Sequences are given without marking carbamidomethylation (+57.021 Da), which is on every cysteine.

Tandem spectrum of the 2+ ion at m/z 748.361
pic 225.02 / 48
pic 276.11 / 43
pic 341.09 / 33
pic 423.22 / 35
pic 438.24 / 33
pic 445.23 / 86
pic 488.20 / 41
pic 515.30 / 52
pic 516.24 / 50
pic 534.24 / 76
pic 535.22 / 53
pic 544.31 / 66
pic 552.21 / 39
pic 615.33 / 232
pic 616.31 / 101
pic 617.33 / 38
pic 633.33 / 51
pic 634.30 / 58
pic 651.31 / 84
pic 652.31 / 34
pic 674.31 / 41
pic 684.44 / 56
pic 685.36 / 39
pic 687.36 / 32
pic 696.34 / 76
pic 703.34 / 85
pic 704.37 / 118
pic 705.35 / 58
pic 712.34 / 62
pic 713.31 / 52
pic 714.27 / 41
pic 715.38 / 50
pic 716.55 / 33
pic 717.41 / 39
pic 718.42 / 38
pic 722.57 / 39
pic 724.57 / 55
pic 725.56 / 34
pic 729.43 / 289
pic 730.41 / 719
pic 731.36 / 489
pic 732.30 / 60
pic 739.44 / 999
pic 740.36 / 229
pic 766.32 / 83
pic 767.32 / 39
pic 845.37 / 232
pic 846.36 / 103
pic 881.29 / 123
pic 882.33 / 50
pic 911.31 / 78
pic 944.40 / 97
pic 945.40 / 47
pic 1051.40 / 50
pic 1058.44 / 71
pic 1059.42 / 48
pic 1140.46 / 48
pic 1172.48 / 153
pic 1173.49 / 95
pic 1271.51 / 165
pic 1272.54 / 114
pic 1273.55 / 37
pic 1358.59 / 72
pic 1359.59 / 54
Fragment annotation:
- b2, 225.02
- y8++, 423.22
- b4, 438.24
- y4, 445.23
- b5-H2O, 534.24
- y5, 544.31
- b5, 552.21
- y6, 615.33
- y6 M+1, 616.31
- b6-H2O, 633.33
- b6-NH3, 634.30
- b6, 651.31
- b6 M+1, 652.31
- y7-H2O, 712.34
- y7, 730.41
- precursor-H2O++, 739.44
- b7, 766.32
- b7 M+1, 767.32
- y8, 845.37
- y8 M+1, 846.36
- b8, 881.29
- b8 M+1, 882.33
- y9, 944.40
- y9 M+1, 945.40
- b10, 1051.40
- y10, 1058.44
- y10 M+1, 1059.42
- y11, 1172.48
- y11 M+1, 1173.49
- y12, 1271.51
- y12 M+1, 1272.54
- y13, 1358.59
- y13 M+1, 1359.59
Peptide: HSVNNVDDAVQAAR
Estimated confidence: firm
Modified residues: none | Chemical formula: C60H98N22O23 | Calculated mass: 1494.7175 Da | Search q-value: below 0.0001 | Neutral mass: 1494.707 Da | Stretches of unproven order: Q11-R14

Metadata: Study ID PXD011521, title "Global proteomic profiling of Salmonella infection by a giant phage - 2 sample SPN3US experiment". Proteins were digested with trypsin. Measurements were performed with LTQ Orbitrap Velos as the instrument. Fragment m/z values are accurate only to about 0.5.